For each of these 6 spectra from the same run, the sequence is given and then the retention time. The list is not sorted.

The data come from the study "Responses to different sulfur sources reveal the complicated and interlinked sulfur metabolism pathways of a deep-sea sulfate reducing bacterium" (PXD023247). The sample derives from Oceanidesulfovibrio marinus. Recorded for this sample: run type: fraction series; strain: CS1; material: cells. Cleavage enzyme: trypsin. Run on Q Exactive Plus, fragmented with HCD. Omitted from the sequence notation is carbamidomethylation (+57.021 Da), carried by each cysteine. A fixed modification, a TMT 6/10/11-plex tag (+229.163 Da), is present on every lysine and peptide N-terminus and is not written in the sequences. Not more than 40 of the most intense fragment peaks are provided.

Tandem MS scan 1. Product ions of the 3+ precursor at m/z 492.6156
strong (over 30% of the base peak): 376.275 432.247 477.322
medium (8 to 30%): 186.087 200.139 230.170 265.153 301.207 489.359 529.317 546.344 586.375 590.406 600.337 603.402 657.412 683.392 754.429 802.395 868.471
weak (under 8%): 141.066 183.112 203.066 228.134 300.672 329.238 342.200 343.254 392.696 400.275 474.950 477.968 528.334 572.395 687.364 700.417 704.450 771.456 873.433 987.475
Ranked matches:
- AMPASDANLK [confident, 99%]
Fragment annotation: AN internal 186.087, NL-CO internal 200.139, SD internal 203.066, NL internal 228.134, intact tag 230.170, b1 301.207, y1 376.275, b2 432.247, y2 489.359, y3-NH3 586.375, b4 600.337, y3 603.402, y4-NH3 657.412, b5 687.364, y5-H2O 771.456, b6 802.395, b7 873.433, b8 987.475
Recorded at 26.1 min

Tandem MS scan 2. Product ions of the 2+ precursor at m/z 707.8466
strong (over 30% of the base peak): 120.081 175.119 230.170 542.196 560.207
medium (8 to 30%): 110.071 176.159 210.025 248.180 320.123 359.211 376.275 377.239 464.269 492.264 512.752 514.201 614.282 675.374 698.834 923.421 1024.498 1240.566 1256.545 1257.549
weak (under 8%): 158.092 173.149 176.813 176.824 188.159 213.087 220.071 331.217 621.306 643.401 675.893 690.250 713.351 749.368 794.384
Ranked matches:
- FN[Deamidated]EQFSGAER [confident, 99%]
Fragment annotation: immonium F 120.081, y1-NH3 158.092, y1 175.119, intact tag 230.170, b1 377.239, a2 464.269, b2 492.264, b3 621.306, parent-H2O^2 698.834, b4 749.368, y7 794.384, y8 923.421, b9 1240.566
Recorded at 26.1 min

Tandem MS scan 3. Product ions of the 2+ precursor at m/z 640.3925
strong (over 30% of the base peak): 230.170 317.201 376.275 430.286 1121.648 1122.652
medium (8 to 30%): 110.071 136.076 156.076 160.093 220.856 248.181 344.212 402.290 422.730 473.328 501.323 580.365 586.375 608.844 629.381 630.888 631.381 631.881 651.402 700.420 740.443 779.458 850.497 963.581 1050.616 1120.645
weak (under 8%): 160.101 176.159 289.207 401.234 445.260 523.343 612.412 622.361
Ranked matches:
- SIAQAGFK [confident, 99%]
Fragment annotation: intact tag 230.170, a1 289.207, b1 317.201, y1 376.275, a2 402.290, b2 430.286, a3 473.328, b3 501.323, y2 523.343, y3 580.365, b4 629.381, parent-H2O^2 631.381, parent-NH3^2 631.881, y4 651.402, b5 700.420, y5 779.458, y6 850.497, y7 963.581
Recorded at 29.1 min

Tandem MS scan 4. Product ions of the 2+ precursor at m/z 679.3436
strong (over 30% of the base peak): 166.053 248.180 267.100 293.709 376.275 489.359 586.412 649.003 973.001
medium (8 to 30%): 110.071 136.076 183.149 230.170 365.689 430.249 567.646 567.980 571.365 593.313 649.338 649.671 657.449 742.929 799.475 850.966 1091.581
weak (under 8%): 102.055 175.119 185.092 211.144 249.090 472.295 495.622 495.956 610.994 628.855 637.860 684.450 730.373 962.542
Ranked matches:
- IEVIDYETM[Oxidation] [confident, 99%]
Fragment annotation: immonium E 102.055, immonium Y 136.076, y1 166.053, intact tag 230.170, y2-H2O 249.090, y2 267.100, b2 472.295, b3 571.365, b4 684.450, b5 799.475, b6 962.542, b7 1091.581
Recorded at 41.1 min

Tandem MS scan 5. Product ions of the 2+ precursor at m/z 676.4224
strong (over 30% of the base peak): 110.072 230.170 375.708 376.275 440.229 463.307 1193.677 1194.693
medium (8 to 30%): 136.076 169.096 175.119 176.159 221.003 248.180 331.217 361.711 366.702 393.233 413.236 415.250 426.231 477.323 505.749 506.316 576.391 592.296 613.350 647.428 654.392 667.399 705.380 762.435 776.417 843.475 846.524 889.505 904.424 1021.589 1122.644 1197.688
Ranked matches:
- YIQQITK [confident, 98%]
Fragment annotation: immonium Y 136.076, intact tag 230.170, y1 376.275, b1 393.233, y5-NH3^2 415.250, y2 477.323, b2 506.316, b4 762.435, y5 846.524
Recorded at 30.6 min

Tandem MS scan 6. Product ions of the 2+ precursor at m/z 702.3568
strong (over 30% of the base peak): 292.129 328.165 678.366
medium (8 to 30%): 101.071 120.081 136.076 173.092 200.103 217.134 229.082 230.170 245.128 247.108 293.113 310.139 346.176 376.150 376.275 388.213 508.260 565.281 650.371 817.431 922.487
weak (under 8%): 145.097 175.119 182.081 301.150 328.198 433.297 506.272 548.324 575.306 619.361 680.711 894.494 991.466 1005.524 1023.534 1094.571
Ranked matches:
- YDGLPFTAQY [confident, 99%]
Fragment annotation: immonium Q 101.071, immonium F 120.081, immonium Y 136.076, TA-CO internal 145.097, TA internal 173.092, y1 182.081, AQ internal 200.103, PF-CO internal 217.134, intact tag 230.170, PF internal 245.128, y2-H2O 292.129, y2-NH3 293.113, TAQ internal 301.150, y2 310.139, PFT-H2O internal 328.165, PFT internal 346.176, b2 508.260, b3 565.281, a4 650.371, b4 678.366, a6 894.494, b6 922.487, b7-H2O 1005.524, b7 1023.534, b8 1094.571
Recorded at 49.1 min